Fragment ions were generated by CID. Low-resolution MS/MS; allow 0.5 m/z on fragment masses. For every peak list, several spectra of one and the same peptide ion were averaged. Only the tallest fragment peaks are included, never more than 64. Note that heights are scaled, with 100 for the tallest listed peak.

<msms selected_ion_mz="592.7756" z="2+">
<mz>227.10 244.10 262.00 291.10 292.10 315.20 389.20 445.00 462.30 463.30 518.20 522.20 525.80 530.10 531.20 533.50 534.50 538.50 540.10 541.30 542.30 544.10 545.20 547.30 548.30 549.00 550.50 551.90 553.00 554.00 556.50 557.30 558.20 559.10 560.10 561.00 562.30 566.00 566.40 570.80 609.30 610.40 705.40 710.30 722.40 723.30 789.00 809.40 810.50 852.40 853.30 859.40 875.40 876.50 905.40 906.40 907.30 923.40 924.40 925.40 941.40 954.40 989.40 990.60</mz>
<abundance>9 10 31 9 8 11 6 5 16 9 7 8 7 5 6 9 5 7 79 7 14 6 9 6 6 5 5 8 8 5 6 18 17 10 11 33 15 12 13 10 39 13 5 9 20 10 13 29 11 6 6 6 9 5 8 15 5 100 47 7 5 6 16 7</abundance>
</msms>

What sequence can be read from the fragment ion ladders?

Precursor: m/z 592.7756; charge: 2+; neutral mass: 1183.537 Da.

y ladder from the C-terminus, baseline water + proton = 19.018:
y(n) 315.20: +296.18 = unidentified residues
y(n) 462.30: +147.10 = tentatively F, or M(+15.99)
y(n) 609.30: +147.00 = F
y(n) 722.40: +113.10 = L/I
y(n) 809.40: +87.00 = S
y(n) 923.40: +114.00 = N
Whole peptide (MH+) minus the last y ion: 261.14 = possibly F + N, or M(+15.99) + N (order not shown)

b series, read from the N-terminus, beginning at a proton (1.007):
b2 262.00: +260.99 = possibly F + N, or M(+15.99) + N (order not shown)
b(n) 941.40: +679.40 = unidentified residues
Remainder from the last b ion to MH+ minus water: 225.13 = possibly K/Q + P (order not shown)

From b 941.40, y 315.20 and the neutral mass: 71.05 = A

Combined: <gap 260.99>NSLF<gap 147.10>A<gap 225.13>. These steps give only the mass of each gap. L = Leu or Ile.

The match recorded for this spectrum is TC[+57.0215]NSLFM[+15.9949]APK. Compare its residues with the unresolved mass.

260.99: TC[+57.0215], 261.078 by calculation
147.10: M[+15.9949], 147.035 by calculation
225.13: PK, 225.148 by calculation
Total: 1183.537 Da calculated, 1183.537 Da from the precursor.

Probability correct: 99%
Matched peaks: [(315.20, "y3"), (462.30, "y4"), (609.30, "y5"), (722.40, "y6"), (809.40, "y7"), (923.40, "y8"), (542.30, "y9^2"), (262.00, "b2"), (941.40, "b8"), (227.10, "y2-NH3"), (905.40, "y8-H2O"), (906.40, "y8-NH3"), (852.40, "b7-H2O"), (244.10, "b2-H2O or y2"), (610.40, "y5 iso1"), (810.50, "y7 iso1"), (907.30, "y8-NH3 iso1"), (924.40, "y8 iso1")]